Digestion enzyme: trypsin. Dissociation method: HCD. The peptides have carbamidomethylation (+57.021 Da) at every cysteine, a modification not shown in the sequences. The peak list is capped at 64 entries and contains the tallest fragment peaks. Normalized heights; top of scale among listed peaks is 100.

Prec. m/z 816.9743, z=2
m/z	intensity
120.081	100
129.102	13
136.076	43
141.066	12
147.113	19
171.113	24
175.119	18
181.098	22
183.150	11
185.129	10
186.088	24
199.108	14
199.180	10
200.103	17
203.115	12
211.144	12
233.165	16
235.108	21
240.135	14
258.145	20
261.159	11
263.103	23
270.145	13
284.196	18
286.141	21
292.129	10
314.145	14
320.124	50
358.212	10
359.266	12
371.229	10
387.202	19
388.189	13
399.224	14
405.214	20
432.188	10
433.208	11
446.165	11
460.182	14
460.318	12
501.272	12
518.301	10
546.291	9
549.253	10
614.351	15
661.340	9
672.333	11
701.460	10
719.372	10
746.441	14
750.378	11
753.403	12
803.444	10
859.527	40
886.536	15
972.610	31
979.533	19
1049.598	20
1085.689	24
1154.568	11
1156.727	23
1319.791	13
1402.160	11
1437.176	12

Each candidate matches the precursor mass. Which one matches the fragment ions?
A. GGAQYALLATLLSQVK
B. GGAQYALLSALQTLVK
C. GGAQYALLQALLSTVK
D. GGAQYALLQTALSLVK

Option: B; peptide: GGAQYALLSALQTLVK.

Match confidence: 99%
Fragment annotation:
  147.113 y1
  359.266 y3
  460.318 y4
  701.460 y6
  859.527 y8
  972.610 y9
  1085.689 y10
  1156.727 y11
  1319.791 y12
  186.088 b3
  314.145 b4
  661.340 b7
  129.102 y1-18
  460.182 b5-17
  136.076 Imm-Y